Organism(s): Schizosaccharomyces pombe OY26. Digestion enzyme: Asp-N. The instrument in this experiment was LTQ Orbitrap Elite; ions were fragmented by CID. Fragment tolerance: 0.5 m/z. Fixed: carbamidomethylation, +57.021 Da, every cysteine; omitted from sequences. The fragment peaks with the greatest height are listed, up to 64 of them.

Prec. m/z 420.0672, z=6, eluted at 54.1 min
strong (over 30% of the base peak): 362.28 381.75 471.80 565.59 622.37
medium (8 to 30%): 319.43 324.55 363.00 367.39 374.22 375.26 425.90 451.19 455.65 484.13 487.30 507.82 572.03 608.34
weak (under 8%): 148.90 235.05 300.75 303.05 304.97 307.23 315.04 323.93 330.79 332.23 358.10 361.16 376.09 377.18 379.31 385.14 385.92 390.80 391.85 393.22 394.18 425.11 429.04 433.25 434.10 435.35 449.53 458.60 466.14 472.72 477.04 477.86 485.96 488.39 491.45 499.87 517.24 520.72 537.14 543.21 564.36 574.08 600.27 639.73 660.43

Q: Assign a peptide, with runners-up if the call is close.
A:
1) DESRRKWGGGIMGGKTQALLAKR [0.99]

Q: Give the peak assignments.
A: {"b(3)": 332.23, "y(3)": 374.22, "y(11)^3+": 381.75, "y(4)": 487.30, "b(10)^2+": 565.59, "y(11)^2+": 572.03}

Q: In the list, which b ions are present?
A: b3 and b10.

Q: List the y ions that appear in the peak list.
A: y3, y4 and y11.